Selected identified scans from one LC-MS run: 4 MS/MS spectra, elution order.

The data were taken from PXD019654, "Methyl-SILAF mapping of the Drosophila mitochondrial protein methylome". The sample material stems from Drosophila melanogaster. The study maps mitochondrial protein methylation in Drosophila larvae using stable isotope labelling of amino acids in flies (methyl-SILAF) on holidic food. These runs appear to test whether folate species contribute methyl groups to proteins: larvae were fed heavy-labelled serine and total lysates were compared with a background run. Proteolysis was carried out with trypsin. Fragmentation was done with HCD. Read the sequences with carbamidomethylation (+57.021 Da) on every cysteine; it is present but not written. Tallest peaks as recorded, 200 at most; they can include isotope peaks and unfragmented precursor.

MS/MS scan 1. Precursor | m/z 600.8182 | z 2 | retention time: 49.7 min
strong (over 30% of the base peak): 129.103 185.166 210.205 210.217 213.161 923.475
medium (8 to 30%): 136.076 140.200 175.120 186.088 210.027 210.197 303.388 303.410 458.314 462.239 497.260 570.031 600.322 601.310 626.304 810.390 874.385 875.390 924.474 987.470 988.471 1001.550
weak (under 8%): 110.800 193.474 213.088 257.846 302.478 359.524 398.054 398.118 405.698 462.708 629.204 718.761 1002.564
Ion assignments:
ion	m/z
y1	175.12
y4	497.26
y5	626.30
y7	874.39
y8	987.47
b2	213.16
y7-CH4SO	810.39
y8-CH4SO	923.48
a2	185.17
y7 isotope	875.39
y8-CH4SO isotope	924.47
y8 isotope	988.47
First choice: VIITM(ox)EHNAR at M+1
Match probability: 0.99
Mods: oxidation on M5 | Precursor neutral mass: 1199.622 Da (M+1 peak)

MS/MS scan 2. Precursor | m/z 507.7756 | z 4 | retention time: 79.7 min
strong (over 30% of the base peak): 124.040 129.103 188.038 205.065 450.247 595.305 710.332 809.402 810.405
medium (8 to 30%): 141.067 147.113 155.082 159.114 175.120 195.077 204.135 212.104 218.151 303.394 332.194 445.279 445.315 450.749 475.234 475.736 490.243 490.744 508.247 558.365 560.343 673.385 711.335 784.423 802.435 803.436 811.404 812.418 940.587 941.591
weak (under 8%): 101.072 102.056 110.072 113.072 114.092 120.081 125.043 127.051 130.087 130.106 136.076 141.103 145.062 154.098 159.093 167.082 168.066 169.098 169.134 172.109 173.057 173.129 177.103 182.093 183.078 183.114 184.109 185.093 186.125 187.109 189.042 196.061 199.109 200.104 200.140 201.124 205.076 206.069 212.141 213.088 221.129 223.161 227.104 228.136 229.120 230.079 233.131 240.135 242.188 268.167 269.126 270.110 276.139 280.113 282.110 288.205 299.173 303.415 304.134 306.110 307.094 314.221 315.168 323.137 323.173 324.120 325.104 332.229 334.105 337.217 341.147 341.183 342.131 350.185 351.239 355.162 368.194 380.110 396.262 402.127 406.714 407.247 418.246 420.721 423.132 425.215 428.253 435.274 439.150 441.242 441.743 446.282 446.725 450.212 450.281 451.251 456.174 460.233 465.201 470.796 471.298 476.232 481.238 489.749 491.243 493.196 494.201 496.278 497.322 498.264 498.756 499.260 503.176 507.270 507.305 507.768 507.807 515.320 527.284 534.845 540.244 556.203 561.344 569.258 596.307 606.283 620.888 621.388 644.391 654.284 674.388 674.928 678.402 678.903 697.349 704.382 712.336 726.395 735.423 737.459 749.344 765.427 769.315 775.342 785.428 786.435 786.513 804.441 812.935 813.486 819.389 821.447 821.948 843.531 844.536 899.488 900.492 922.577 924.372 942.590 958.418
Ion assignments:
ion	m/z
y1	147.11
y2	204.14
y3	332.23
y4	445.32
y4++	223.16
y5	560.34
y6++	337.22
y7	786.51
y8	843.53
y9	940.59
y9++	470.80
y10++	534.85
y12++	620.89
y13++	678.40
y14++	735.42
y16++	821.45
b2	200.10
y1-H2O	129.10
y1-NH3	130.09
y2-H2O	186.13
y2-NH3	187.11
y3-H2O	314.22
y9-H2O	922.58
y15-NH3++	784.42
y16-NH3++	812.94
b2-H2O	182.09
b2-NH3	183.08
b3-H2O	269.13
b3-NH3	270.11
b4-H2O	368.19
b5-H2O	425.22
b6-H2O	540.24
b7-H2O	654.28
b8-H2O	769.32
a1	101.07
a2	172.11
y1-H2O isotope	130.11
y9++ isotope	471.30
y5 isotope	561.34
y12++ isotope	621.39
y13++ isotope	678.90
y16++ isotope	821.95
y8 isotope	844.54
y9 isotope	941.59
y9 2nd isotope	942.59
First choice: QASVGDNDTAKPGLLDLKGK at M+1
Match probability: 0.98
Mods: none | Protein match: Acyl-CoA-binding protein homolog (Acbp2, P42281) | Precursor neutral mass: 2027.073 Da (M+1 peak)

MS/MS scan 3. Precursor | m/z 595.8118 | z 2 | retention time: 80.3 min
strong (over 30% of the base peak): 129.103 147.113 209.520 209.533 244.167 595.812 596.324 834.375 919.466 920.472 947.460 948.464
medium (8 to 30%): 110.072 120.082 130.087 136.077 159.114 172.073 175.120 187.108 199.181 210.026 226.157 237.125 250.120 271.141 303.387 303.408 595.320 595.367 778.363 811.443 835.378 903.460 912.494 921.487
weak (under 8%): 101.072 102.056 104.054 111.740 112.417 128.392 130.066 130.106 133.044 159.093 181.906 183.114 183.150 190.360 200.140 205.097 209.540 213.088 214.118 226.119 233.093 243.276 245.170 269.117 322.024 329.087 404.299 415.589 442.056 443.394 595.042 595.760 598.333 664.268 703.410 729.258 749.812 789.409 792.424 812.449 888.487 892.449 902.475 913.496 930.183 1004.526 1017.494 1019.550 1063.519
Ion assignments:
ion	m/z
y1	147.11
y2	244.17
y7	792.42
y9	1019.55
b2	172.07
b3	271.14
b6	664.27
b8	834.38
b9	947.46
y1-H2O	129.10
y1-NH3	130.09
y2-H2O	226.16
y8-H2O	902.48
y8-NH3	903.46
a9	919.47
parent++	595.81
Q immonium	101.07
y1-H2O isotope	130.11
y2 isotope	245.17
b8 isotope	835.38
a9 isotope	920.47
b9 isotope	948.46
First choice: NGVQENLGLPK plus a sodium ion in place of a proton (+21.982 Da), site not determined
Match probability: 0.90
Protein match: Malate dehydrogenase, mitochondrial (Mdh2, Q9VEB1) | Precursor neutral mass: 1189.609 Da

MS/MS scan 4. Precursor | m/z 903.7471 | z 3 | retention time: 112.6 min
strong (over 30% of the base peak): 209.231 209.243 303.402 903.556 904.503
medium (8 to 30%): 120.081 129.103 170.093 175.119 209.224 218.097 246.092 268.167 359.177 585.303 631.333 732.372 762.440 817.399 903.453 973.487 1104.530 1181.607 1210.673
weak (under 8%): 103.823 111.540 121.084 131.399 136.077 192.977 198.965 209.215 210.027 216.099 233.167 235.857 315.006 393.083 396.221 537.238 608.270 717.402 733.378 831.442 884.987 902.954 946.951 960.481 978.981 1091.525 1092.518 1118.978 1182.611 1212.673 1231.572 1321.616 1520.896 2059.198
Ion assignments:
ion	m/z
y1	175.12
y5	585.30
y6	732.37
y7	831.44
y8	960.48
y9	1091.53
y20++	1231.57
b2	246.09
b3	359.18
a2	218.10
F immonium	120.08
y6 isotope	733.38
First choice: NMLLTMEHECNDKMEVFPSPER at M+2
Match probability: 0.85
Mods: only the fixed ones | Protein match: Large ribosomal subunit protein uL29m (mRpL47, Q8T3V6) | Precursor neutral mass: 2708.219 Da (M+2 peak)